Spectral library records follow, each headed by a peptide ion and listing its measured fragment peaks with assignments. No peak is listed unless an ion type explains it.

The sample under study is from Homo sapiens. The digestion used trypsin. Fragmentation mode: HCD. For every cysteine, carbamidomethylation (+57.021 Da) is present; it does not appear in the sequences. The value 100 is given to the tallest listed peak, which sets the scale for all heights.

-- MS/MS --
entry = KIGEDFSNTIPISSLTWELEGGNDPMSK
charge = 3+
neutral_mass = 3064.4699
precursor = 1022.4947
(120.081, 6%) = immonium F, (129.102, 12%) = y1-H2O, (147.112, 8%) = y1
(159.091, 15%) = immonium W, (183.148, 12%) = int IP-CO, (211.143, 11%) = int IP
(234.144, 21%) = y2, (288.133, 8%) = int TW, (298.175, 13%) = int PIS
(316.129, 10%) = int WE, (462.236, 65%) = y4, (498.292, 7%) = int PISSL
(577.261, 9%) = y5, (691.303, 7%) = y6, (748.327, 19%) = y7
(805.348, 60%) = y8, (852.444, 6%) = b16++, (934.389, 40%) = y9
(974.453, 9%) = b9-H2O, (980.964, 7%) = y18++, (981.462, 11%) = y18++ iso1
(992.464, 17%) = b9, (1047.475, 36%) = y10, (1087.537, 17%) = b10-H2O
(1105.549, 100%) = b10, (1176.512, 24%) = y11, (1315.680, 9%) = b12
(1362.594, 20%) = y12, (1463.641, 20%) = y13, (1703.875, 6%) = b16
Estimated probability: 99%